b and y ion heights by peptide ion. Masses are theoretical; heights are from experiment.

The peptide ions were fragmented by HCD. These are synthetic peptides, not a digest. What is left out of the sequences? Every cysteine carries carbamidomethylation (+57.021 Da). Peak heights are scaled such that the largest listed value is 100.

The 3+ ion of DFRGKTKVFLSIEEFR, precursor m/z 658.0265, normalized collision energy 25
175.119:50 = y1
322.187:27 = y2
417.235:39 = b7^2+
451.230:9 = y3
466.769:52 = b8^2+
540.303:53 = b9^2+
580.273:25 = y4
596.846:100 = b10^2+
640.362:74 = b11^2+
693.357:23 = y5
696.904:18 = b12^2+
761.425:14 = b13^2+
780.389:70 = y6
825.946:45 = b14^2+
833.463:15 = b7
893.473:32 = y7
1040.541:40 = y8

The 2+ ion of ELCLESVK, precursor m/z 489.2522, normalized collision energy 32
147.113:100 = y1
243.134:25 = b2
246.181:25 = y2
333.213:46 = y3
368.189:11 = y6^2+
403.165:19 = b3
462.256:61 = y4
575.340:71 = y5
735.371:75 = y6

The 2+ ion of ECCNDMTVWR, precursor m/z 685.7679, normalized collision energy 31
175.119:54 = y1
290.081:21 = b2
361.198:100 = y2
450.111:3 = b3
460.267:50 = y3
541.231:5 = y8^2+
561.314:71 = y4
621.247:9 = y9^2+
679.181:1 = b5
692.355:67 = y5
807.382:56 = y6
921.425:71 = y7
1081.455:95 = y8
1241.486:2 = y9

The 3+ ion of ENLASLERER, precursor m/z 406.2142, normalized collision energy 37
175.119:45 = y1
230.635:23 = y3^2+
244.093:7 = b2
295.156:14 = y4^2+
304.162:13 = y2
351.698:19 = y5^2+
395.214:100 = y6^2+
430.733:90 = y7^2+
460.263:2 = y3
487.275:26 = y8^2+
544.296:5 = y9^2+
589.305:5 = y4
702.389:3 = y5
789.421:5 = y6
860.458:4 = y7

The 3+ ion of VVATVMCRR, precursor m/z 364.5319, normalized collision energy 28
175.119:20 = y1
199.144:5 = b2
361.183:2 = y5^2+
371.229:1 = b4
411.707:8 = y6^2+
447.226:100 = y7^2+
496.760:45 = y8^2+
622.291:2 = y4

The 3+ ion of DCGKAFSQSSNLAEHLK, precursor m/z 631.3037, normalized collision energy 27
147.113:27 = y1
260.197:8 = y2
276.065:40 = b2
355.713:7 = y6^2+
397.256:26 = y3
412.735:10 = y7^2+
447.692:24 = b8^2+
456.251:8 = y8^2+
491.208:9 = b9^2+
499.767:19 = y9^2+
526.298:12 = y4
532.218:9 = b5
591.746:10 = b11^2+
597.336:100 = y5
607.312:13 = y11^2+
648.288:26 = b12^2+
679.287:35 = b6
710.420:51 = y6
716.365:33 = y13^2+
748.328:9 = b14^2+
766.319:24 = b7
808.923:58 = y15^2+
816.857:22 = b15^2+
824.462:47 = y7
911.495:57 = y8
998.527:61 = y9
1182.484:8 = b11

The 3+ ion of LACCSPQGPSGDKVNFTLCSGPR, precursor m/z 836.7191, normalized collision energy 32
185.128:13 = b2
345.159:17 = b3
576.256:14 = y5
689.340:10 = y6
790.388:15 = y7
817.901:20 = y15^2+
846.412:51 = y16^2+
937.456:13 = y8
958.968:100 = y18^2+
1002.484:31 = y19^2+
1051.499:32 = y9
1082.499:28 = y20^2+
1150.567:18 = y10
1162.514:13 = y21^2+
1198.033:8 = y22^2+
1278.662:10 = y11

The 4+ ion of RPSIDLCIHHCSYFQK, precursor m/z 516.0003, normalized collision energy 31
147.113:18 = y1
254.161:15 = b2
275.171:5 = y2
285.156:5 = b5^2+
341.193:28 = b3
341.698:3 = b6^2+
369.499:1 = y8^3+
410.545:1 = b10^3+
416.687:3 = y6^2+
421.713:1 = b7^2+
422.240:8 = y3
454.277:14 = b4
460.538:3 = y10^3+
463.889:1 = b11^3+
485.216:12 = y7^2+
492.899:3 = b12^3+
498.232:9 = y11^3+
546.785:3 = b9^2+
547.254:2 = b13^3+
553.745:30 = y8^2+
569.304:100 = b5
585.303:7 = y4
610.287:22 = y9^2+
615.314:5 = b10^2+
672.335:6 = y5
682.388:24 = b6
690.303:40 = y10^2+
695.329:1 = b11^2+
738.845:4 = b12^2+
746.845:11 = y11^2+
804.358:11 = y12^2+
820.377:3 = b13^2+
832.366:10 = y6
842.419:6 = b7
893.911:2 = b14^2+
955.503:2 = b8
969.425:15 = y7
1092.562:2 = b9
1106.484:5 = y8

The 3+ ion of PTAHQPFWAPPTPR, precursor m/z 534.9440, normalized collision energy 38
175.119:15 = y1
199.108:9 = b2
235.640:10 = y4^2+
268.135:16 = b5^2+
270.145:5 = b3
272.172:11 = y2
284.166:35 = y5^2+
316.661:6 = b6^2+
373.219:2 = y3
390.195:4 = b7^2+
407.204:14 = b4
470.272:59 = y4
483.235:6 = b8^2+
486.259:1 = y8^2+
518.754:3 = b9^2+
534.785:3 = y9^2+
535.262:43 = b5
567.325:100 = y5
632.315:4 = b6
638.362:27 = y6
779.383:16 = b7
824.441:17 = y7
965.463:3 = b8
971.510:2 = y8
1036.500:2 = b9
1068.562:4 = y9

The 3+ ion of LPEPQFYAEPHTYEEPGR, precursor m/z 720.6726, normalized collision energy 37
175.119:14 = y1
211.144:33 = b2
232.140:2 = y2
329.193:80 = y3
340.187:17 = b3
426.198:1 = y7^2+
458.236:22 = y4
494.728:22 = y8^2+
543.254:37 = y9^2+
565.298:3 = b5
587.278:17 = y5
607.775:2 = y10^2+
643.294:6 = y11^2+
712.366:4 = b6
724.826:10 = y12^2+
750.342:42 = y6
798.360:12 = y13^2+
851.389:73 = y7
862.389:4 = y14^2+
875.430:2 = b7
910.916:6 = y15^2+
946.467:3 = b8
988.448:17 = y8
1075.510:4 = b9
1085.501:100 = y9
1172.562:1 = b10
1214.544:14 = y10
1285.581:22 = y11
1448.644:13 = y12
1595.713:10 = y13

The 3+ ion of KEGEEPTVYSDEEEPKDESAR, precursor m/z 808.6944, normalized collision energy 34
175.119:28 = y1
258.145:6 = b2
333.188:16 = y3
401.706:41 = y7^2+
462.231:35 = y4
530.749:6 = y9^2+
573.251:18 = b5
577.258:37 = y5
595.270:11 = y10^2+
696.300:10 = y12^2+
705.353:18 = y6
771.352:12 = b7
777.831:16 = y13^2+
802.405:100 = y7
827.366:7 = y14^2+
870.420:27 = b8
926.416:23 = y16^2+
931.448:22 = y8
1033.484:14 = b9
1060.491:12 = y9
1083.969:6 = y19^2+
1189.533:10 = y10
1235.543:8 = b11
1304.560:5 = y11
1391.592:14 = y12

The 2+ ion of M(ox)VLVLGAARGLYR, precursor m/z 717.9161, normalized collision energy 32
175.119:100 = y1
247.111:50 = b2
360.195:70 = b3
432.246:8 = y8^2+
459.264:34 = b4
488.788:7 = y9^2+
508.288:19 = y4
538.322:19 = y10^2+
594.864:26 = y11^2+
644.398:34 = y12^2+
664.389:6 = y5
863.485:29 = y8
976.569:25 = y9
1075.637:17 = y10
1188.721:8 = y11
1260.713:19 = b12

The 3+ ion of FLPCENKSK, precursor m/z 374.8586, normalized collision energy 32
147.113:66 = y1
234.145:33 = y2
238.645:2 = y4^2+
261.160:19 = b2
362.240:15 = y3
383.182:14 = y6^2+
431.708:89 = y7^2+
476.283:20 = y4
605.325:31 = y5
765.356:100 = y6
862.409:3 = y7

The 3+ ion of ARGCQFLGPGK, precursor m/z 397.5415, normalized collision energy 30
147.113:15 = y1
151.097:1 = y3^2+
179.608:1 = y4^2+
204.134:15 = y2
223.102:4 = b4^2+
228.146:4 = b2
285.167:3 = b3
287.132:7 = b5^2+
301.187:46 = y3
358.208:100 = y4
360.666:1 = b6^2+
417.208:7 = b7^2+
445.198:20 = b4
471.293:43 = y5
560.290:5 = y10^2+
573.256:51 = b5
618.361:12 = y6
720.325:27 = b6